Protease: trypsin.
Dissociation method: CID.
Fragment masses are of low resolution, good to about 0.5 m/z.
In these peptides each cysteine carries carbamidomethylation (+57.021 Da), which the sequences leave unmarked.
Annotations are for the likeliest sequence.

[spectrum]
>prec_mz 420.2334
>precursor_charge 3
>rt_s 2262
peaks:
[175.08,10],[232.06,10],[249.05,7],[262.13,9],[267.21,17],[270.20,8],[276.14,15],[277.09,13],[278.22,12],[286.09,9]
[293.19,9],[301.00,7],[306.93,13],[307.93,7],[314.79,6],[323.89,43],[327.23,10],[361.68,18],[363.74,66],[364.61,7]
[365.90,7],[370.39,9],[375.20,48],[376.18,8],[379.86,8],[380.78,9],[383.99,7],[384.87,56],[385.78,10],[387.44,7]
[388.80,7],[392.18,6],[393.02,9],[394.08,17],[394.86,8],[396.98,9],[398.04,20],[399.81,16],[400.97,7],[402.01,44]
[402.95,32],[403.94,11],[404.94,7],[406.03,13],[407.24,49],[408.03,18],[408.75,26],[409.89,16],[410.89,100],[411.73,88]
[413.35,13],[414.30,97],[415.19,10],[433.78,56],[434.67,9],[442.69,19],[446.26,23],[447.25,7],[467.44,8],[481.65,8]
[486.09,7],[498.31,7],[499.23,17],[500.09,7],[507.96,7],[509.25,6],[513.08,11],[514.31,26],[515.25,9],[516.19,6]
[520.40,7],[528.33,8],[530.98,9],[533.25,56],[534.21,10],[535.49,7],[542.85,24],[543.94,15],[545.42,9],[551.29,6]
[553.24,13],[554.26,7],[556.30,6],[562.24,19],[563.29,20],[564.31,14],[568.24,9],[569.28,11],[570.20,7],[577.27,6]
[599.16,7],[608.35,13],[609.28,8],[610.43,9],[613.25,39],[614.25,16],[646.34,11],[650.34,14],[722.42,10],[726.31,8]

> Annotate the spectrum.
414.30 (parent-H2O^3) | 363.74 (b8^2) | 433.78 (b10-H2O^2) | 533.25 (y5) | 407.24 (b9^2) | 375.20 (y3) | 402.01 (y8^2) | 323.89 (y6^2) | 613.25 (b7) | 514.31 (b6 or y11-H2O^2) | 542.85 (b12^2 or y12-H2O^2) | 446.26 (y4) | 442.69 (b10^2) | 499.23 (b11^2) | 614.25 (b7 M+1) | 646.34 (y6) | 534.21 (y5 M+1) | 175.08 (y1) | 262.13 (y2) | 376.18 (y3 M+1) | 726.31 (b8) | 447.25 (y4 M+1)

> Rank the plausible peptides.
1. RGDAGGVLSAISR, near certain, 99%

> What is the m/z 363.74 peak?
The peak at m/z 363.74 is assigned to b8^2, which represents the first 8 residues (RGDAGGVL), charge 2+.